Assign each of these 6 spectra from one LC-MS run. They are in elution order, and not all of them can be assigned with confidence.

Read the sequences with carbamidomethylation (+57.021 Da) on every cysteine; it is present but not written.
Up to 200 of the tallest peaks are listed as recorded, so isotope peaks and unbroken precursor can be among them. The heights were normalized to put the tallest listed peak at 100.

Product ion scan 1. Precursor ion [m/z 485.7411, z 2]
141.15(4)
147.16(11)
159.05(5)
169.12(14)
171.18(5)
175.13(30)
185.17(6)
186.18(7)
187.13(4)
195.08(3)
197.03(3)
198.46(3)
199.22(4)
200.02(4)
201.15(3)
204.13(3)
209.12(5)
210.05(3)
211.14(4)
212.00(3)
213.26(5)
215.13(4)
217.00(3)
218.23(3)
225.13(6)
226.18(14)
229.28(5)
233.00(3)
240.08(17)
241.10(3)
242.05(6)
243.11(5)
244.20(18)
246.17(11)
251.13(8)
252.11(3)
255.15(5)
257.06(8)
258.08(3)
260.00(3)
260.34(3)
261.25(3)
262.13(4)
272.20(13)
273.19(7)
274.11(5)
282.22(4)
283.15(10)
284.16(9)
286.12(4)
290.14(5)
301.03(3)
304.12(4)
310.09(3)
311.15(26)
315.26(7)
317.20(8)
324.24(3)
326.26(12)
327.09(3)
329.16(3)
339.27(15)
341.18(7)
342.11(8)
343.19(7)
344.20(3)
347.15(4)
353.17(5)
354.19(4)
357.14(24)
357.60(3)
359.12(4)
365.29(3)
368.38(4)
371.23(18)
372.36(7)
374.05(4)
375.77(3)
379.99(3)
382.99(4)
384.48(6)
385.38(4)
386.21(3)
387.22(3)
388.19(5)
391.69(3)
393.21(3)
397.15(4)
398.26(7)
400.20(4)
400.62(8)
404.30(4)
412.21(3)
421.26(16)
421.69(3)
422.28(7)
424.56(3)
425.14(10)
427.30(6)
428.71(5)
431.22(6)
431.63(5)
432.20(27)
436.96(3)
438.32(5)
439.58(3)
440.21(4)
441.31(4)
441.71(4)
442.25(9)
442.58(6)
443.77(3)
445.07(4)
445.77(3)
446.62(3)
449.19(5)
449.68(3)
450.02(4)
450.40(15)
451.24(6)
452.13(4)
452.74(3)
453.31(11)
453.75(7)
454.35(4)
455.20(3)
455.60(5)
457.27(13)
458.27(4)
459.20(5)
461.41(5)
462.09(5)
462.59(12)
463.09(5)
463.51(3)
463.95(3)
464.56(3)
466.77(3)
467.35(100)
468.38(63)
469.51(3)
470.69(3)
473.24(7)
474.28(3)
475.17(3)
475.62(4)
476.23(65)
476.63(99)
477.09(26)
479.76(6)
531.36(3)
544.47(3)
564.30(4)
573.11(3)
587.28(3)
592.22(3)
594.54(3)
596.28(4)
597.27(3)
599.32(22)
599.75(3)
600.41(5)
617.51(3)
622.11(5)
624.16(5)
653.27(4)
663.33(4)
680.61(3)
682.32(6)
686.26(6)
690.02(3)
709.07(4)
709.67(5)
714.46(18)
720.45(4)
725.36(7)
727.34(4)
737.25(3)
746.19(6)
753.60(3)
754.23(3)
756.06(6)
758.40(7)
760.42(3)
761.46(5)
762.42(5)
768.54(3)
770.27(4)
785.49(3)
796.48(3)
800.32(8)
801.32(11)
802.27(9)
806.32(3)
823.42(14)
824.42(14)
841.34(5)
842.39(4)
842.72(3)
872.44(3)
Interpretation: PADSPAGGAAR with an M+1 precursor
Assignment confidence: confident, 99%
Molecular formula: C39H64N14O15
Identified fragments:
m/z 175.13: y1
m/z 246.17: y2
m/z 317.20: y3
m/z 431.22: y5
m/z 599.32: y7
m/z 801.32: y9
m/z 872.44: y10
m/z 169.12: b2
m/z 284.16: b3
m/z 371.23: b4
m/z 596.28: b7
m/z 653.27: b8
m/z 353.17: b4-18
m/z 141.15: a2
m/z 476.63: precursor-18^2

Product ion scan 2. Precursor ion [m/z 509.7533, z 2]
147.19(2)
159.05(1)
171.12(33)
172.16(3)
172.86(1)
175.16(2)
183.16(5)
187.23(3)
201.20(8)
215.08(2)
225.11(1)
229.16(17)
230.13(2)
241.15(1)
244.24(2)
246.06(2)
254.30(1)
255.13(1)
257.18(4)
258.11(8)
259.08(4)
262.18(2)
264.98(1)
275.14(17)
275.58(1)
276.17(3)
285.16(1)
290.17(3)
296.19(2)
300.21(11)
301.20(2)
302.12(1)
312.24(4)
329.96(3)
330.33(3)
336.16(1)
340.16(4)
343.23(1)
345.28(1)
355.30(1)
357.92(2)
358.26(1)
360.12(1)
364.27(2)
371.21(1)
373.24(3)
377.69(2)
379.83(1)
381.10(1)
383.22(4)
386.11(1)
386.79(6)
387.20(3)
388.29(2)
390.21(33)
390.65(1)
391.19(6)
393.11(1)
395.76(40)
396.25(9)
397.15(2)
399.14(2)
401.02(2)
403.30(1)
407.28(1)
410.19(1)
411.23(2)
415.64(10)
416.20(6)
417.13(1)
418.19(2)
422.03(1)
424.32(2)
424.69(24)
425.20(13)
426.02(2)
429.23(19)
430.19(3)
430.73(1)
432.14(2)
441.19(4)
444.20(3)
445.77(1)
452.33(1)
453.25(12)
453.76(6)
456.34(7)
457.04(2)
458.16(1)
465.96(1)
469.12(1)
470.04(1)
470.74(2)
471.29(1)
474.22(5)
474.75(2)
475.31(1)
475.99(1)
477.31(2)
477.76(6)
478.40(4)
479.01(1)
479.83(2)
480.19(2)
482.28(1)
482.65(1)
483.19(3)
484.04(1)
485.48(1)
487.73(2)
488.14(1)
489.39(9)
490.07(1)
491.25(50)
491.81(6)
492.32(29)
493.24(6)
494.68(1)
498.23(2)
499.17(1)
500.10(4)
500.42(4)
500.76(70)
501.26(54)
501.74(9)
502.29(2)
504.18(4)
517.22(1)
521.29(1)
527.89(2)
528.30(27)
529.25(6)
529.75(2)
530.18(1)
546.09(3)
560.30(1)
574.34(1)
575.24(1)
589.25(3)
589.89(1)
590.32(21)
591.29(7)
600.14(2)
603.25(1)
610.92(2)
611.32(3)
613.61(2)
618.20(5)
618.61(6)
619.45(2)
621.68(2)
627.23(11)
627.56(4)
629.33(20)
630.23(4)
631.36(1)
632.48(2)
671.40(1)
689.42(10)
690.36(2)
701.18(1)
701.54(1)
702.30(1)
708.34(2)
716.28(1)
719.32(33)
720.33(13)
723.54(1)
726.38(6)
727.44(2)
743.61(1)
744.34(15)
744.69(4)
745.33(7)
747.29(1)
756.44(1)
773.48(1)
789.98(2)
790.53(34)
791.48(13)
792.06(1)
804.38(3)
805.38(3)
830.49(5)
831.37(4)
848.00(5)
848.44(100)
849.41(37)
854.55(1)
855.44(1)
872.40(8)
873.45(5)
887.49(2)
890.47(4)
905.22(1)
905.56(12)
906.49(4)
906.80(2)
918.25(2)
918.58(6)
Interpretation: AVEEVTDQK
Assignment confidence: confident, 99%
Molecular formula: C42H71N11O18
Identified fragments:
m/z 147.19: y1
m/z 275.14: y2
m/z 390.21: y3
m/z 491.25: y4
m/z 590.32: y5
m/z 719.32: y6
m/z 848.44: y7
m/z 424.69: y7^2
m/z 171.12: b2
m/z 300.21: b3
m/z 429.23: b4
m/z 528.30: b5
m/z 629.33: b6
m/z 744.34: b7
m/z 872.40: b8
m/z 257.18: y2-18
m/z 258.11: y2-17
m/z 830.49: y7-18
m/z 411.23: b4-18
m/z 611.32: b6-18
m/z 726.38: b7-18
m/z 500.76: precursor-18^2
m/z 430.19: b4+i
m/z 529.25: b5+i
m/z 591.29: y5+i
m/z 630.23: b6+i
m/z 720.33: y6+i
m/z 727.44: b7-18+i
m/z 849.41: y7+i
m/z 873.45: b8+i

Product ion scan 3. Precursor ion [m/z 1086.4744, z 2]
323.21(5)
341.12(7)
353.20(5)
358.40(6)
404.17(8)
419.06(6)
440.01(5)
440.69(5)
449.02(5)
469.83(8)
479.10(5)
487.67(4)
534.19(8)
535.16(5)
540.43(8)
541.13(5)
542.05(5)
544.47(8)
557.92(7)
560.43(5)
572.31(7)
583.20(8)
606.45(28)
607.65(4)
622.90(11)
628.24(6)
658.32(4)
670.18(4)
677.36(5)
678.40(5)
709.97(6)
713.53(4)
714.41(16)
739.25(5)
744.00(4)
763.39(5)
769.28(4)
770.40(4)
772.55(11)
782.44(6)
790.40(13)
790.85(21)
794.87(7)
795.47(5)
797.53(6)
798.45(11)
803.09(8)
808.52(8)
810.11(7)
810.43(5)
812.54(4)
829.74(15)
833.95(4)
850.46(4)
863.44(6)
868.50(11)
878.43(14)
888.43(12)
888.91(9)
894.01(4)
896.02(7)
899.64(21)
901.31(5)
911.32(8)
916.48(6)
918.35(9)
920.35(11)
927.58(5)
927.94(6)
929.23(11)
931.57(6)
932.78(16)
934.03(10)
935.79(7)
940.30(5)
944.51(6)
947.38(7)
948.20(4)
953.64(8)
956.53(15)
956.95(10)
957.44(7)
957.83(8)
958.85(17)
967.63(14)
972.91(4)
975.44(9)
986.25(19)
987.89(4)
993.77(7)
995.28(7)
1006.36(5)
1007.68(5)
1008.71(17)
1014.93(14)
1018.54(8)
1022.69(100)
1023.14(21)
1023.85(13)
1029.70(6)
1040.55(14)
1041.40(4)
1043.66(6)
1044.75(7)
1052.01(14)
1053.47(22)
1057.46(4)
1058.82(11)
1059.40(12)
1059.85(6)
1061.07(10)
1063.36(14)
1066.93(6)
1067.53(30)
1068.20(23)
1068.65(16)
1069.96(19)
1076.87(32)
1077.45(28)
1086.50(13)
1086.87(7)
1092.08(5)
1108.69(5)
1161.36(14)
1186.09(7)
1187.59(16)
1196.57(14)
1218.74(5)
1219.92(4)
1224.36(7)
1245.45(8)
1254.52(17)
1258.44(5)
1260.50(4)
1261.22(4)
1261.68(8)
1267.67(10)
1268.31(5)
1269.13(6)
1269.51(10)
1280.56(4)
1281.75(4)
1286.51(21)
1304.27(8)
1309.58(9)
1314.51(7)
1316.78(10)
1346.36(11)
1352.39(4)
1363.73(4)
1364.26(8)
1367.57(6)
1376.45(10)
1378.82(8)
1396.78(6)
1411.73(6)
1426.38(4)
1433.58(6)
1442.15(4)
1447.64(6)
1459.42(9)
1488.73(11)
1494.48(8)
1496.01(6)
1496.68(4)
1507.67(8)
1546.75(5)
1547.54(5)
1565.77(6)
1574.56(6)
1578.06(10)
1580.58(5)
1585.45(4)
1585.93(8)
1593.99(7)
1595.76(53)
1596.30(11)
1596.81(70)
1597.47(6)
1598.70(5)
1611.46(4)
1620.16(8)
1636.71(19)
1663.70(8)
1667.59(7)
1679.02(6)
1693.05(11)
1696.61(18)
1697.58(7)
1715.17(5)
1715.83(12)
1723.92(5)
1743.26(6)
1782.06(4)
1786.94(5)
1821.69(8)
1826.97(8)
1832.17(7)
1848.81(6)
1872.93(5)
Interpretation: CVGGTTPCAAEGGYLAASDGTR with an M+1 precursor
Assignment confidence: confident, 99%
Molecular formula: C87H139N27O34S2
Identified fragments:
m/z 606.45: y6
m/z 677.36: y7
m/z 790.40: y8
m/z 953.64: y9
m/z 1067.53: y11
m/z 1196.57: y12
m/z 1267.67: y13
m/z 1595.76: y16
m/z 798.45: y16^2
m/z 1696.61: y17
m/z 899.64: y18^2
m/z 956.53: y20^2
m/z 975.44: b10
m/z 1161.36: b12
m/z 1565.77: b16
m/z 1636.71: b17
m/z 1076.87: precursor-18^2
m/z 1697.58: y17+i

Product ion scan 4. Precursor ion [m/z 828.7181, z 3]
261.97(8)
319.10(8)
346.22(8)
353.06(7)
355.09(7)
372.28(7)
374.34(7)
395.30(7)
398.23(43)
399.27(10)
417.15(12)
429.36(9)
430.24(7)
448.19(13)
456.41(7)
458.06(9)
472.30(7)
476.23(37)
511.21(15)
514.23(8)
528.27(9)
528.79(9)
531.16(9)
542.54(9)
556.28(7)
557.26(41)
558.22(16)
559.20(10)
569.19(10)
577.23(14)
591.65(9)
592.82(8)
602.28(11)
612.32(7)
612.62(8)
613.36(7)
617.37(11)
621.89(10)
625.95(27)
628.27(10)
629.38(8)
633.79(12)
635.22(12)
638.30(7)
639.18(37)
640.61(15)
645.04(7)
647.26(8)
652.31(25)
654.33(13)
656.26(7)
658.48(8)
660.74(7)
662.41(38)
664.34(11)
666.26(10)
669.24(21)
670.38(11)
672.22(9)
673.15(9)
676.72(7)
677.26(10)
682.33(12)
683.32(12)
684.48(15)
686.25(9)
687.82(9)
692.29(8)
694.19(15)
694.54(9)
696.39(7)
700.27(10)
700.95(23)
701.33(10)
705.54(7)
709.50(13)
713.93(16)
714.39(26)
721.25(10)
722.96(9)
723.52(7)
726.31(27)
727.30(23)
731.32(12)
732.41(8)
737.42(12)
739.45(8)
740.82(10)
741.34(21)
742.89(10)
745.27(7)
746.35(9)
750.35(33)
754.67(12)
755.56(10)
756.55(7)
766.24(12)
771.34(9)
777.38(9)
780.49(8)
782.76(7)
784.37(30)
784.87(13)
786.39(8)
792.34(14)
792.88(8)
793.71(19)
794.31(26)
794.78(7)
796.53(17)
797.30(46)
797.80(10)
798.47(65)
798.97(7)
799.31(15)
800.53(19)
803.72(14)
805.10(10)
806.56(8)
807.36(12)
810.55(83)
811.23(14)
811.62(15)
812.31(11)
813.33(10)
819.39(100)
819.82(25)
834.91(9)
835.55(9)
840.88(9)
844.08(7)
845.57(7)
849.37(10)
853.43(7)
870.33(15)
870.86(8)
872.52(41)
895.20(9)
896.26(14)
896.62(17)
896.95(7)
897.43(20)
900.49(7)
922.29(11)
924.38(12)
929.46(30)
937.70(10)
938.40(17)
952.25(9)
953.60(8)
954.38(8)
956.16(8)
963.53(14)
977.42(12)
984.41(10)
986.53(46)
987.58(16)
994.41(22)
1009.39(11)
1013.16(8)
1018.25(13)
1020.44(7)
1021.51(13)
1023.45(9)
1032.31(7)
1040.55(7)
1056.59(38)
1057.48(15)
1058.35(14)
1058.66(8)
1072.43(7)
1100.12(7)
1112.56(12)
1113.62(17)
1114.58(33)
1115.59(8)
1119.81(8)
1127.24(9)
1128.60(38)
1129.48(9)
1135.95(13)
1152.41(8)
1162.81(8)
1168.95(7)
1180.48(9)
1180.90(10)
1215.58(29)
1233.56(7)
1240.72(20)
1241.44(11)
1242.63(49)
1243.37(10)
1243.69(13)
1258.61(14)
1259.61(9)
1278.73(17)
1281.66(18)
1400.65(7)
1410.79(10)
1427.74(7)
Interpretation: VLKTDPTDGGQ[Deamidated]QWCVADYEATK with an M+1 precursor
Assignment confidence: possible, 45%
Next best: VLKTDPTDGGQQ[Deamidated]WCVADYEATK with an M+1 precursor (unlikely, 35%); VLKTDPTDGGQQWCVADYEATK with an M+2 precursor (unlikely, 10%)
Identified fragments, assuming the first:
m/z 319.10: y3
m/z 448.19: y4
m/z 726.31: y6
m/z 797.30: y7
m/z 1056.59: y9
m/z 1242.63: y10
m/z 750.35: y12^2
m/z 807.36: y14^2
m/z 1021.51: y18^2
m/z 1135.95: y20^2
m/z 654.33: b6
m/z 984.41: b10
m/z 1113.62: b11
m/z 1241.44: b12
m/z 1427.74: b13
m/z 714.39: b13^2
m/z 794.31: b14^2
m/z 844.08: b15^2
m/z 1168.95: b21^2
m/z 737.42: b7-18
m/z 853.43: b8-17
m/z 557.26: b5 or b11^2
m/z 870.33: b8 or b16-18^2
m/z 1057.48: y9+i

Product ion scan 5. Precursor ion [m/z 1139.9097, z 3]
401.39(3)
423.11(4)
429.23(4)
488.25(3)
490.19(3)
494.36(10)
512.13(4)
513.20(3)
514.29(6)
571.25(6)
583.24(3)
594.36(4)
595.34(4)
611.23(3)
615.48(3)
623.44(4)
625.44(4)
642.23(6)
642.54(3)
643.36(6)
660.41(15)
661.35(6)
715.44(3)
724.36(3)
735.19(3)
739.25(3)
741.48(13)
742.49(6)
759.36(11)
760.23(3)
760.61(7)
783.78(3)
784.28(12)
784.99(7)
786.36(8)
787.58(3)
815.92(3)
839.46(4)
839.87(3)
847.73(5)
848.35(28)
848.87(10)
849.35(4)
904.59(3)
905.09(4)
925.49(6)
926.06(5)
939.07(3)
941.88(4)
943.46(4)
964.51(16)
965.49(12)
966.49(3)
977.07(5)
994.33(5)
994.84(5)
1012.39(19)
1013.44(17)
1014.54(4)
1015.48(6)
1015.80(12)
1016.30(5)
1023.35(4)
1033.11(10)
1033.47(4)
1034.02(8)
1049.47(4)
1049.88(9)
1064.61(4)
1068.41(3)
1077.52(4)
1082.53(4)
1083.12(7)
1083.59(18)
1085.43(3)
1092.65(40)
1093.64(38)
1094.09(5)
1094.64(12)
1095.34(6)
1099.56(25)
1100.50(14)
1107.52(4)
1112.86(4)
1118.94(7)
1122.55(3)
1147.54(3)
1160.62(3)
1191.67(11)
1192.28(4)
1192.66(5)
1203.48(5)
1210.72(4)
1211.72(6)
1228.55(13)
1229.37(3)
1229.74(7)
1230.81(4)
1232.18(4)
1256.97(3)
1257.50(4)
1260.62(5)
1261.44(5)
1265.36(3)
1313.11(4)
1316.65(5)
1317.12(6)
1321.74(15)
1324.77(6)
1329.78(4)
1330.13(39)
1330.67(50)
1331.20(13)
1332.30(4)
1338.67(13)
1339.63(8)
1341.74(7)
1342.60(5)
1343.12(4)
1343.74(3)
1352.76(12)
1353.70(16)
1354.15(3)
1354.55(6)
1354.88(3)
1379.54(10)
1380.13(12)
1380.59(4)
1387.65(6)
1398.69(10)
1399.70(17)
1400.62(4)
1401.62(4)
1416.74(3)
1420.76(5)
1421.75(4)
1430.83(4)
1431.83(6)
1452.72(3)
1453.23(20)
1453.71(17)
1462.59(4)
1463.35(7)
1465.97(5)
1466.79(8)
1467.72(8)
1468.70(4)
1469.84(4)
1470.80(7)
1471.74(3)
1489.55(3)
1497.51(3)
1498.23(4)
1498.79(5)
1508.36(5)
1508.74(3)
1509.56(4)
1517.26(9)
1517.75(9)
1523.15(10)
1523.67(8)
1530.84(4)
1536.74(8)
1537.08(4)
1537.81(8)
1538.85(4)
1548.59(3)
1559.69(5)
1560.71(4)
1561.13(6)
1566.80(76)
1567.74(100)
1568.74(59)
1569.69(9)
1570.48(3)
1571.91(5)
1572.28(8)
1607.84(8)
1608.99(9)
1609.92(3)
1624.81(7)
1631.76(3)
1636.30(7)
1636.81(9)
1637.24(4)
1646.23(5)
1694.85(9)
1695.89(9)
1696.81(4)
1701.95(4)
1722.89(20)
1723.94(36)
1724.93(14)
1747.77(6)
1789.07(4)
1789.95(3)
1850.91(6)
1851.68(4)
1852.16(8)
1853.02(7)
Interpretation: not identified

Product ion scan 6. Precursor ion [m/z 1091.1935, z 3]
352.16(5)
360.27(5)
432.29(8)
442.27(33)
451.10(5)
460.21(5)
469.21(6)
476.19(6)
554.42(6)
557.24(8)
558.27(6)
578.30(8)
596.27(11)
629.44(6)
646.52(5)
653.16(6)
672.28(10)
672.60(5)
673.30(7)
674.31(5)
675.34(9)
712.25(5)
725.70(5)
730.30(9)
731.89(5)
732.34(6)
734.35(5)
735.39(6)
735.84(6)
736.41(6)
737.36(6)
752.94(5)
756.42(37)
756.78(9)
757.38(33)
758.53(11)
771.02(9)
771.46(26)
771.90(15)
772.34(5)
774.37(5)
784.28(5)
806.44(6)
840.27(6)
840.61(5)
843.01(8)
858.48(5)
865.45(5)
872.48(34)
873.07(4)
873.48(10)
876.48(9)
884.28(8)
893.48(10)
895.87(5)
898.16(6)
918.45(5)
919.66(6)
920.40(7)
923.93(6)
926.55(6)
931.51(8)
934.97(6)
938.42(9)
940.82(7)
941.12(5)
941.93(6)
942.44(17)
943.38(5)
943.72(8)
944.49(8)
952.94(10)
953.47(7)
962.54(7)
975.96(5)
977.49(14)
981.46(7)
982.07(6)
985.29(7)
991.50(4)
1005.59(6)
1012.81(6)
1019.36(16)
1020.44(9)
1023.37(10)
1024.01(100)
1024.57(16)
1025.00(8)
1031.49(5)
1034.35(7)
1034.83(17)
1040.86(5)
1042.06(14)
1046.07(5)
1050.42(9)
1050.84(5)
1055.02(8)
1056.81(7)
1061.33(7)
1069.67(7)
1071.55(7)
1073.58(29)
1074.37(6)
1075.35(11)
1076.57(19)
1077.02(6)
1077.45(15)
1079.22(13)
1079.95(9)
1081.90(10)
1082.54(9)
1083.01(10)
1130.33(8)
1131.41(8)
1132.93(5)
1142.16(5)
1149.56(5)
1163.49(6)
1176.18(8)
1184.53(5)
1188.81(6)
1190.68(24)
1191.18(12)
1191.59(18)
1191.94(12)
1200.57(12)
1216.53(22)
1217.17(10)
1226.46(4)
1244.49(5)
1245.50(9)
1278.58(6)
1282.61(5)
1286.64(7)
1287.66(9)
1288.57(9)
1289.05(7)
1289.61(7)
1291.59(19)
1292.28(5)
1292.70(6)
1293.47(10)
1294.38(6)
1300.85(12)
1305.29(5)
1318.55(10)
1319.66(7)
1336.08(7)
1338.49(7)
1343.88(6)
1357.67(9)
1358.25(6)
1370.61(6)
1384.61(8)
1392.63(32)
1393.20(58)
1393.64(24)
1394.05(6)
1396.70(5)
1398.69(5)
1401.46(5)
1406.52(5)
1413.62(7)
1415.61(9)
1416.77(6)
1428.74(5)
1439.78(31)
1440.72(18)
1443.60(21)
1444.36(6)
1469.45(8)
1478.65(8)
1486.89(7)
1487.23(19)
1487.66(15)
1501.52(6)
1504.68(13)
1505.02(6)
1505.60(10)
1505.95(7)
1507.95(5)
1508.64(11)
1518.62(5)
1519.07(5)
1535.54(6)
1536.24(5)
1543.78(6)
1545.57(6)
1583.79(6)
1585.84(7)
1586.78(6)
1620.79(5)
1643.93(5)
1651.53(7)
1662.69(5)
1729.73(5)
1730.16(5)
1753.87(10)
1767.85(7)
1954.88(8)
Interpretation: VAGASTPQQ[Deamidated]PTEHTITFWQNGFTVDDGPLR
Assignment confidence: possible, 45%
Next best: VAGASTPQ[Deamidated]QPTEHTITFWQNGFTVDDGPLR (unlikely, 30%); VAGASTPQQPTEHTITFWQN[Deamidated]GFTVDDGPLR (unlikely, 5%); VAGASTPQQPTEHTITFWQNGFTVDDGPLR with an M+1 precursor (unlikely, 5%)
Identified fragments, assuming the first:
m/z 442.27: y4
m/z 557.24: y5
m/z 672.28: y6
m/z 771.46: y7
m/z 872.48: y8
m/z 1076.57: y10
m/z 1190.68: y11
m/z 1318.55: y12
m/z 1504.68: y13
m/z 1216.53: y21^2
m/z 1393.20: y24^2
m/z 1487.23: y26^2
m/z 1034.83: y28^3
m/z 938.42: b10
m/z 1620.79: b16
m/z 1767.85: b17
m/z 977.49: b18^2
m/z 1200.57: b22^2
m/z 1300.85: b24^2
m/z 1415.61: b26^2
m/z 1287.66: b13-18
m/z 1319.66: y12+i

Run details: The sample was prepared from Prymnesium parvum. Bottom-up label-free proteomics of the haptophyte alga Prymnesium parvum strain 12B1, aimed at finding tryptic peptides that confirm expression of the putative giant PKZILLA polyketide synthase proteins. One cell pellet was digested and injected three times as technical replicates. Sample conditions: strain: 12B1; material: lyophilized cell pellet; extract: tryptic peptides (urea/SDS lysate). Enzyme: trypsin. Acquisition details: instrument Orbitrap Fusion, fragmentation CID. Low-resolution MS/MS; allow 0.5 m/z on fragment masses.